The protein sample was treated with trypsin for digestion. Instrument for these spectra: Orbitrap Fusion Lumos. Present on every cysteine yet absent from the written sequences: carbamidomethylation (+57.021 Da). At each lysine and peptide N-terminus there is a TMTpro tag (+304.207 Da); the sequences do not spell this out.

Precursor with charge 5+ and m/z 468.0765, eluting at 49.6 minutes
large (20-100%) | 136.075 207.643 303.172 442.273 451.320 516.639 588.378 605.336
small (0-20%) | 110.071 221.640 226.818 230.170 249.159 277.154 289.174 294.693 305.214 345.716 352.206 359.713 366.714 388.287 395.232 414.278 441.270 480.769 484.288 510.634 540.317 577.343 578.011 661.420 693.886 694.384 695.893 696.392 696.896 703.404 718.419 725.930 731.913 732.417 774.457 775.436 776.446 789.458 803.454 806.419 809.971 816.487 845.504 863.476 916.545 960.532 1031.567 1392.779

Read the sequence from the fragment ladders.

A precursor at m/z 468.0765 with charge 5+ means a neutral mass of 2335.346 Da.

y series | from C-terminus | start H2O + H+ (19.018):
y1 451.320: +432.302 = K(+304.21)
y2 588.378: +137.058 = H
y3 703.404: +115.026 = D
y4 816.487: +113.083 = L/I
Remainder from the last y ion to MH+: 1519.87 = a gap, not read here

b ladder, read from the N-terminal end, beginning with a proton (1.007):
b1 442.273: +441.266 = H with the terminal +304.21
b2 605.336: +163.063 = Y
b3 718.419: +113.083 = L/I
b4 789.458: +71.039 = A

Given the precursor mass, the b ion at 789.458 and the y ion at 816.487 break bonds that are 731.42 apart: a gap, not read here

So far the sequence reads HYLA[731.42 Da]LDHK, with masses in place of the unread parts. L stands for leucine or isoleucine, which have the same mass.

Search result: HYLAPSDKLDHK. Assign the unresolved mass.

PSDK(tmtpro) accounts for the 731.42 gap (calc. 731.414).
The peptide's calculated mass is 2335.347 Da.

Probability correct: 99%
Identified fragments:
110.07,imm H
136.08,imm Y
221.64,b1 2+
249.16,YL-CO internal
277.15,YL internal
294.69,y2 2+
303.17,b2 2+
305.21,tag ion
352.21,y3 2+
359.71,b3 2+
395.23,b4 2+
414.28,a1
442.27,b1
451.32,y1
484.29,y7 3+
516.64,y8 3+
540.32,y9 3+
577.34,a2
578.01,y10 3+
588.38,y2
605.34,b2
661.42,DKL internal
703.40,y3
718.42,b3
725.93,y7 2+
732.42,PSDK internal
774.46,y8 2+
776.45,DKLD internal
789.46,b4
809.97,y9 2+
816.49,y4
845.50,PSDKL internal
960.53,PSDKLD internal